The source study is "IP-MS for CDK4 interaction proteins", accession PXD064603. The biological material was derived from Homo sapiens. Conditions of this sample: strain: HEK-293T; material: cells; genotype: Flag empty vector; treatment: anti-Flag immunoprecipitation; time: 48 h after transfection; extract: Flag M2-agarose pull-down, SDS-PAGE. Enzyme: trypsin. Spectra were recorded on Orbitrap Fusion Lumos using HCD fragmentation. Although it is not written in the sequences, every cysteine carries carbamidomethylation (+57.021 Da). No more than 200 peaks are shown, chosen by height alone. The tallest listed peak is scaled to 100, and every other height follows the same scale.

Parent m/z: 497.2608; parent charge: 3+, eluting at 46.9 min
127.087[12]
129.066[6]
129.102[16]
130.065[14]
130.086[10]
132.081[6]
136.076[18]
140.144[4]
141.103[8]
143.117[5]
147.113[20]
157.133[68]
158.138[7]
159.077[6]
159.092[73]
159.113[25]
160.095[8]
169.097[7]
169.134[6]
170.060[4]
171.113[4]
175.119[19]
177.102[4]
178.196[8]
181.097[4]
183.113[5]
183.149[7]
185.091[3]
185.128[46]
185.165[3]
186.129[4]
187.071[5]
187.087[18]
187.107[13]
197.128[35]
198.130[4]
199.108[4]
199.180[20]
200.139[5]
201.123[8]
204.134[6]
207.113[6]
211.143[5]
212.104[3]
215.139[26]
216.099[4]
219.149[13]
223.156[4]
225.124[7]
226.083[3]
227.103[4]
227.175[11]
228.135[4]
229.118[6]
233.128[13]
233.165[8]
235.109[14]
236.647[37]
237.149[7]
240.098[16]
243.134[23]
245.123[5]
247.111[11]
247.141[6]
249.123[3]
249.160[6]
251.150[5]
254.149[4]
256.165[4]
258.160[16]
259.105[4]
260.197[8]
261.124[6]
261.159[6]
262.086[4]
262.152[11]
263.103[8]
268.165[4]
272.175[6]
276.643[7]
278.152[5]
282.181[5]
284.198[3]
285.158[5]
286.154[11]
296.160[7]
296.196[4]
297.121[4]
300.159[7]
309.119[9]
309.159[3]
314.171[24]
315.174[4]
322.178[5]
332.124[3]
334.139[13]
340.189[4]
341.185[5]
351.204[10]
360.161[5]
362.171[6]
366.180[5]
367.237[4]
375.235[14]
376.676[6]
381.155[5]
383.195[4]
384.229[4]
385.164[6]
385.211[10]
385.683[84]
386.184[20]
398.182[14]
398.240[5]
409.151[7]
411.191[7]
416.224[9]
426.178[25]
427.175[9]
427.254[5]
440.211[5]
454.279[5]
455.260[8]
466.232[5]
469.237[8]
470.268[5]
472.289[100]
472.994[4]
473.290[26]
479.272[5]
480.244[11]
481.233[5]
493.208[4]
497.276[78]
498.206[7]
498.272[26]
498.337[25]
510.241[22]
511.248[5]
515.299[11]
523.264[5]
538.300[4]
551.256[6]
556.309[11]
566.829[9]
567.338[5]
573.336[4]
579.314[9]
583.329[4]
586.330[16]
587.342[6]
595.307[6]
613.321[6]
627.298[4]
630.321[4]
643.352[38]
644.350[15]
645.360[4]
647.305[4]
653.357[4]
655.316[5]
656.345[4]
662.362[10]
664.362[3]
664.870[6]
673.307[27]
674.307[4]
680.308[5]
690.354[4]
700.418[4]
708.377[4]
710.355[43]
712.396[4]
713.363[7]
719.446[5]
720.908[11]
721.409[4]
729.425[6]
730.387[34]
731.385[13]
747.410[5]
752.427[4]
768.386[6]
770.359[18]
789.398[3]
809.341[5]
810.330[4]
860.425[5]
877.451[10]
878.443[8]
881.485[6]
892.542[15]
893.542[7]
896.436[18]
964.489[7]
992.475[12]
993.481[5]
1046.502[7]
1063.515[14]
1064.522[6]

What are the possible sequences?
ALEIADFSGNPLSR
Posterior probability: 0.99

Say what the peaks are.
y4: 472.289
a2: 157.133
b2: 185.128
y6: 643.352
y4^2: 236.647
y7: 730.387
y4 M+1: 473.290
b3: 314.171
y1: 175.119
y5: 586.330
y6 M+1: 644.350
y10: 1063.515
y3: 375.235
internal ADF: 334.139
y7 M+1: 731.385
y9: 992.475
y2: 262.152
y8: 877.451
y4-17: 455.260
a2 M+1: 158.138
y4^2 M+1: 237.149
y7-17: 713.363
b3-18: 296.160
b6: 613.321
y10 M+1: 1064.522
b6-18: 595.307
y5-17^2: 285.158
y9 M+1: 993.481
y4-18: 454.279
y6^2: 322.178
y8-17: 860.425
y2-17: 245.123
b4: 427.254
b3 M+1: 315.174
internal SGN: 259.105
y4-17^2: 228.135

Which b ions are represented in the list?
b2, b3, b4 and b6.